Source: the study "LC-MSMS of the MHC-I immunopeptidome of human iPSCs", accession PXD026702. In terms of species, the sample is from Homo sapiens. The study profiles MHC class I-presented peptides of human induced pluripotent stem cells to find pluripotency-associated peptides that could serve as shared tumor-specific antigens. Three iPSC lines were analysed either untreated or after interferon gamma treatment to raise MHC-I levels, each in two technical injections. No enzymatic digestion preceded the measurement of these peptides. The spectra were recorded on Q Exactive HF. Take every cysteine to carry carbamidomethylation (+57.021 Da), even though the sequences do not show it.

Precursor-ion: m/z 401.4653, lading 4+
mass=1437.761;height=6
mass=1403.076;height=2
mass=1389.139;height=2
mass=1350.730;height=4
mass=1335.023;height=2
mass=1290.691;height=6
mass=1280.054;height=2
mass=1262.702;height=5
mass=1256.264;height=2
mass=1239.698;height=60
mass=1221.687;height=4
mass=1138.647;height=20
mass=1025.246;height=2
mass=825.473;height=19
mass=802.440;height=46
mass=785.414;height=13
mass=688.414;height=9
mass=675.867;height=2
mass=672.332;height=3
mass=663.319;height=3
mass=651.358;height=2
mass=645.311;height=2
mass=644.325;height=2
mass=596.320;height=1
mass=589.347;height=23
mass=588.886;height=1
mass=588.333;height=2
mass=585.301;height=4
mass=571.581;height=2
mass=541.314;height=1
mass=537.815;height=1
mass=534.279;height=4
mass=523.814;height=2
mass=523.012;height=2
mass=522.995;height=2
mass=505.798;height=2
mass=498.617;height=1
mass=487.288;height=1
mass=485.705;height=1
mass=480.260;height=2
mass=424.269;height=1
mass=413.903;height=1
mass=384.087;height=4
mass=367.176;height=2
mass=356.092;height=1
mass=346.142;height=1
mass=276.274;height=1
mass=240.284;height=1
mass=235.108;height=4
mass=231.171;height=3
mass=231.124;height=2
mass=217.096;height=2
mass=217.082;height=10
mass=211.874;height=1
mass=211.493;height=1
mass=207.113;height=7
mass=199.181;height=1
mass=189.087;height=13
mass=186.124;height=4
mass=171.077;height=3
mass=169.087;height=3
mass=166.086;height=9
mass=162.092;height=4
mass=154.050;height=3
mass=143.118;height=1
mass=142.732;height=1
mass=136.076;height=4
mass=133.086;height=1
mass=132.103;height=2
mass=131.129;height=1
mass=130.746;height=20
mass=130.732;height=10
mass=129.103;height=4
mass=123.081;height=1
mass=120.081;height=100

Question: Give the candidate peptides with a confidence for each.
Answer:
1. FSETGAGKHVPRAVF | very high, 99%

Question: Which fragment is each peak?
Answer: 166.09 is y1+ | 589.35 is y5+ | 688.41 is y6+ | 825.47 is y7+ | 505.80 is y9++ | 541.31 is y10++ | 1138.65 is y11+ | 1239.70 is y12+ | 413.90 is y12+++ | 235.11 is b2+ | 1437.76 is b14+ | 1221.69 is y12-H2O+ | 1350.73 is y13-H2O+ | 675.87 is y13-H2O++ | 217.10 is b2-H2O+ | 346.14 is b3-H2O+ | 207.11 is a2+ | 186.12 is GK internal | 189.09 is SE-CO internal | 217.08 is SE internal | 424.27 is VPRA internal | 120.08 is imm(F)

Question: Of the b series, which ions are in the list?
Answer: b2 and b14.

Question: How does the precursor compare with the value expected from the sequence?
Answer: From the calculated m/z, 401.4651, an error of +0.4 ppm follows.